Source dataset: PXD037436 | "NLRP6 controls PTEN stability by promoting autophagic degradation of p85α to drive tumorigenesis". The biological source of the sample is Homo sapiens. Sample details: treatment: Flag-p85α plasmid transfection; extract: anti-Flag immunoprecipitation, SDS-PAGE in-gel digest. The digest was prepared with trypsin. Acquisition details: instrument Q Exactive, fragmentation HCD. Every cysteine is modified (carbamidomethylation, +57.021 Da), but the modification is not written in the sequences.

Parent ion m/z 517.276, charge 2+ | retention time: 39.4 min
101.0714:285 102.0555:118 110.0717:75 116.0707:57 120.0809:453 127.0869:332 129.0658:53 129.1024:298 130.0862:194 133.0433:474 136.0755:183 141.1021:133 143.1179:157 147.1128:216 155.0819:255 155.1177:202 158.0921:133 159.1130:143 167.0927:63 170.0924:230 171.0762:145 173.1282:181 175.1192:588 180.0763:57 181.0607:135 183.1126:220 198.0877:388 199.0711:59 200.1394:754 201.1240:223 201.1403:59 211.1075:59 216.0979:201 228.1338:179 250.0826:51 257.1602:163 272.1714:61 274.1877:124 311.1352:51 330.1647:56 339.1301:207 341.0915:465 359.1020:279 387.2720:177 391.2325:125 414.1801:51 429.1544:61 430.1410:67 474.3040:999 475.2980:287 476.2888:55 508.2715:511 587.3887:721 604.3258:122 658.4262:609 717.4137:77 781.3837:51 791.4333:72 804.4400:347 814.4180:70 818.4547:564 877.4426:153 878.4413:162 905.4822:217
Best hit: QSCALSLVR
P(correct): 99%
Formula: C42H76N14O14S; Explained intensity: 51%; Backbone bonds with an ion: 8 of 8; Source protein: ATP-dependent RNA helicase A (DHX9, Q08211); Position in protein: 240-248; Precursor neutral mass: 1032.537 Da
Matched peaks: 474.3040 = y(4) | 587.3887 = y(5) | 658.4262 = y(6) | 175.1192 = y(1) | 818.4547 = y(7) | 508.2715 = p-H2O 2+ | 133.0433 = C(cam) immonium | 198.0877 = b(2)-H2O | 101.0714 = a(1) | 359.1020 = b(3)-NH3 | 201.1240 = int LS | 183.1126 = int LS-H2O | 905.4822 = y(8) | 216.0979 = b(2) | 173.1282 = int LS-CO | 387.2720 = y(3) | 257.1602 = y(2)-NH3 | 158.0921 = y(1)-NH3 | 274.1877 = y(2) | 430.1410 = b(4)-NH3 | 429.1544 = b(4)-H2O | 199.0711 = b(2)-NH3